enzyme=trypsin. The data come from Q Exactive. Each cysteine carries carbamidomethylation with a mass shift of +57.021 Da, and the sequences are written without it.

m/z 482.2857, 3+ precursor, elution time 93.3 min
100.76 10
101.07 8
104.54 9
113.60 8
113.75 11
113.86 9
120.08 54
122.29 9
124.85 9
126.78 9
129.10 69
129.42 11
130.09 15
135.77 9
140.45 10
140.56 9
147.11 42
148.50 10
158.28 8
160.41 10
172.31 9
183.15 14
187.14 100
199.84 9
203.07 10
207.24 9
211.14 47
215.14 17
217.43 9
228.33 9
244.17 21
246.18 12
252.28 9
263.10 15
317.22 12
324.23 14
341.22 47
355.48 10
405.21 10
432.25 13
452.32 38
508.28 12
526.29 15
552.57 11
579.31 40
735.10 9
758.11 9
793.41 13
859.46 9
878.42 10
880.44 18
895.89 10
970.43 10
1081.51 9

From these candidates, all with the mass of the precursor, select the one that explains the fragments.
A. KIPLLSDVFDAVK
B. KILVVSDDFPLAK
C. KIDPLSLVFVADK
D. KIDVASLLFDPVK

A = KIPLLSDVFDAVK. Totals of matched b and y ions: 8 for A, 1 for B, 3 for C and 2 for D.

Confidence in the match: 99%
What each peak is: 120.08 is F immonium | 129.10 is y1-H2O | 130.09 is y1-NH3 | 147.11 is y1 | 246.18 is y2 | 317.22 is y3 | 324.23 is IPL internal | 432.25 is y4 | 452.32 is b4 | 526.29 is PLLSD internal | 579.31 is y5 | 793.41 is y7 | 880.44 is y8